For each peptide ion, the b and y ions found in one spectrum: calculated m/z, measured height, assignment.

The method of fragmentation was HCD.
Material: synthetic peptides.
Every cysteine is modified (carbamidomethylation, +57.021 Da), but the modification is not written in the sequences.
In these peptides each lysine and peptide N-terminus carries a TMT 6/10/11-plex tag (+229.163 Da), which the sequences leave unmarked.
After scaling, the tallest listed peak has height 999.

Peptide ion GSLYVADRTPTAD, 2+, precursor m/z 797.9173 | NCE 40
650.371=999 b4
487.308=709 b3
374.224=599 b2
749.440=490 b5
660.331=470 y6
403.182=330 y4
935.504=300 b7
287.192=260 b1
546.306=180 b8^2
820.477=170 b6
306.130=90 y3
695.880=90 b11^2
1108.527=70 y10
504.230=60 y5
846.395=60 y8
945.464=60 y9
205.082=50 y2
775.358=40 y7
134.045=30 y1
1221.611=20 y11
1308.643=20 y12

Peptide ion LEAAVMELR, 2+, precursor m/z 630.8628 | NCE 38
288.203=999 y2
175.119=549 y1
614.371=370 b4
713.440=330 b5
343.254=210 b1
472.297=190 b2
973.523=170 b7
543.334=130 b3
844.480=130 b6
918.471=110 y8
789.429=100 y7
718.392=40 y6
548.286=30 y4
647.354=30 y5
417.246=20 y3

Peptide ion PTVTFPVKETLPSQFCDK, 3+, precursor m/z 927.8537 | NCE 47
376.276=999 y1
428.271=799 b2
628.387=619 b4
527.339=549 b3
775.455=270 b5
651.333=190 y3
491.303=180 y2
798.402=130 y4
1110.545=130 y7
729.442=120 b9^2
664.921=70 b8^2
327.223=50 b1
971.576=40 b7
779.966=30 b10^2
872.508=30 b6
926.460=30 y5
1013.492=30 y6

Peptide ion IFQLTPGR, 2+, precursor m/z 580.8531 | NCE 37
818.452=999 y7
618.381=955 b3
343.254=867 b1
175.119=801 y1
832.513=680 b5
731.465=659 b4
329.193=538 y3
490.323=384 b2
671.383=241 y6
543.325=198 y5
430.241=187 y4
986.587=187 b7
232.140=33 y2
929.566=11 b6

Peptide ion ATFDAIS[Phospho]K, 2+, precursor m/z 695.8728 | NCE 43
664.350=999 b4
301.207=699 b1
402.255=430 b2
376.276=400 y1
735.387=210 b5
549.323=140 b3
848.472=30 b6

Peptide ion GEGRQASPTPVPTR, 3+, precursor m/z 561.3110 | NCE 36
655.357=999 b11^2
175.119=909 y1
569.341=659 y5
557.296=629 b9^2
767.441=629 y7
315.182=559 b4^2
633.849=400 y12^2
458.246=350 b7^2
754.407=350 b13^2
373.219=340 y3
416.234=250 b2
854.473=200 y8
605.823=170 b10^2
1053.569=160 y10
925.510=140 y9
379.211=130 b5^2
670.388=120 y6
285.174=110 y5^2
414.730=100 b6^2
629.357=80 b4
384.224=70 y7^2
473.256=70 b3
703.883=60 b12^2
1113.585=60 b9
472.288=50 y4
287.192=40 b1
605.339=40 y11^2
915.485=40 b7
276.167=30 y2
506.772=30 b8^2
698.371=30 y13^2
1309.706=30 b11
335.698=20 y6^2
427.740=20 y8^2
527.288=20 y10^2
828.453=10 b6

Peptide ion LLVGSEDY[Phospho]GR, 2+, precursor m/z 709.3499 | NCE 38
343.254=999 b1
475.170=929 y3
456.338=839 b2
555.407=460 b3
943.530=440 b7
863.293=410 y7
1075.446=310 y9
175.119=290 y1
962.362=280 y8
590.197=190 y4
612.428=180 b4
699.460=120 b5
828.503=120 b6
1243.581=100 b9
806.272=80 y6
232.140=70 y2
1186.559=40 b8
719.240=30 y5

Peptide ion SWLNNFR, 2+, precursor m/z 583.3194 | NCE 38
175.119=999 y1
503.282=699 b2
317.202=579 b1
616.366=509 b3
730.409=490 b4
844.451=360 b5
849.437=220 y6
322.187=200 y2
663.357=170 y5
550.273=140 y4
436.230=100 y3

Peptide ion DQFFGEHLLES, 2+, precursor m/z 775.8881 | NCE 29
545.761=999 b7^2
602.303=500 b8^2
953.457=280 b6
658.845=240 b9^2
723.367=210 b10^2
345.197=60 b1
620.324=40 b3
824.414=40 b5
1090.516=40 b7
598.320=20 y5
235.092=10 y2
473.256=10 b2